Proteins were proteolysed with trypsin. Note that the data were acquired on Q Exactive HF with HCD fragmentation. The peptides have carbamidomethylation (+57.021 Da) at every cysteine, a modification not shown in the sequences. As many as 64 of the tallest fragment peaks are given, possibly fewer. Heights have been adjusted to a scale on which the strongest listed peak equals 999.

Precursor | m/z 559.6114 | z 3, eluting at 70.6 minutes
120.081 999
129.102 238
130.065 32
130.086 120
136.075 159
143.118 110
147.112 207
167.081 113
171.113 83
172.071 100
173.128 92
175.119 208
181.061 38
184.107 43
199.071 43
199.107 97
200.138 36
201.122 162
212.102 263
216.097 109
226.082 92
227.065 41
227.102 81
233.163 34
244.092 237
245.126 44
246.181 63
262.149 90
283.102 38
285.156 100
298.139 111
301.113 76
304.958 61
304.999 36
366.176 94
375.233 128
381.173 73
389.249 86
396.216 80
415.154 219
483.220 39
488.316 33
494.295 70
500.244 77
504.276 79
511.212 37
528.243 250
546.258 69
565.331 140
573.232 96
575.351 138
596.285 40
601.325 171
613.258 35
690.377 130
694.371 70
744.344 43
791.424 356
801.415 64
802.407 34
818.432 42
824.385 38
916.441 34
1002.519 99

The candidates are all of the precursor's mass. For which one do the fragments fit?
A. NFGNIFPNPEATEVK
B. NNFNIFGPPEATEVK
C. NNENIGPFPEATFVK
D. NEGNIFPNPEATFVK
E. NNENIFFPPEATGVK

NEGNIFPNPEATFVK, choice D.

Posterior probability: 99%
Interpreted peaks: 147.112 -> y1 +K; 246.181 -> y2 +V; 494.295 -> y4 +TF; 565.331 -> y5 +A; 694.371 -> y6 +E; 791.424 -> y7 +P; 396.216 -> y7^2+; 1002.519 -> y9 +PN; 244.092 -> b2 +NE; 301.113 -> b3 +G; 415.154 -> b4 +N; 528.243 -> b5 +I; 129.102 -> y1-18; 130.086 -> y1-17; 226.082 -> b2-18; 227.065 -> b2-17; 283.102 -> b3-18; 511.212 -> b5-17; 216.097 -> a2; 500.244 -> a5; 172.071 -> internal-GN; 184.107 -> internal-PN-28; 212.102 -> internal-PN; 227.102 -> internal-PE; 245.126 -> internal-FP; 285.156 -> internal-GNI; 298.139 -> internal-PEA; 120.081 -> imm. F
Probable co-eluting peptide: TPMENIGLQDSLLSR (3+, m/z 558.62): 175.119 -> y1; 199.107 -> b2; 262.149 -> y2; 375.233 -> y3; 488.316 -> y4; 573.232 -> b5; 575.351 -> y5; 690.377 -> y6; 818.432 -> y7